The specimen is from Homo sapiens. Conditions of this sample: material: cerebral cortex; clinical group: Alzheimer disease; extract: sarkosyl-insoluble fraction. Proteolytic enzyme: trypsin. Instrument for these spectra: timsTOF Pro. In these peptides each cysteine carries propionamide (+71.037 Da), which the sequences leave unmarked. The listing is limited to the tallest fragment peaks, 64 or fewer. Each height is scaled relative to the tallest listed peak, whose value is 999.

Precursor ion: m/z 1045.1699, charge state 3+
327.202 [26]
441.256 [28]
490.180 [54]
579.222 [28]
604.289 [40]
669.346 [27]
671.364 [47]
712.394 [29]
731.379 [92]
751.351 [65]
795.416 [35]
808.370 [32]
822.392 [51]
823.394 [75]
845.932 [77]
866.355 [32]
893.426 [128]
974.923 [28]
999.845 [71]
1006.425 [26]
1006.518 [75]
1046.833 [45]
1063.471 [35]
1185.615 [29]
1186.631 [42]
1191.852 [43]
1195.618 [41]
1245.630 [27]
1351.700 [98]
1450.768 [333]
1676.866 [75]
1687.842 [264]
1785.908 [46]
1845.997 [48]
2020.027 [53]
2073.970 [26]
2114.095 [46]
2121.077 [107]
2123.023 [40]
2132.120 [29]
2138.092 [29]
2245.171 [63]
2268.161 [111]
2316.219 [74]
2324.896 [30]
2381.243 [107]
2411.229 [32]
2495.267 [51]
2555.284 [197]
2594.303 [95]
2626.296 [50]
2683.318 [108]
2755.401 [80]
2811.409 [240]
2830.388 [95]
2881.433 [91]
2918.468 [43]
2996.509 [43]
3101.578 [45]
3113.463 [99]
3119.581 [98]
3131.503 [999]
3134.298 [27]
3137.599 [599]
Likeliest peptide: ECFGACLFTCYDLLRPDVVLETAWR
Confidence in the match: 0.90
Calculated monoisotopic mass: 3132.4871 Da; Error: +0.2 ppm; Cleavages seen: 11 of 24; Protein match: Clathrin heavy chain 1 (CLTC, Q00610); Measured neutral mass: 3132.488 Da; Residues the ladder does not order: E1-C2, Y11-L14, P16-R25
Peak assignments:
b4-H2O 490.18
b5 579.22
y11++ 671.36
b7 866.36
b15++ 974.92
y10 1185.62
y15 1846.00
y16 2020.03
y17 2121.08
y18 2268.16
y19 2381.24
y20 2555.28
y21 2626.30
y22 2683.32
y23 2830.39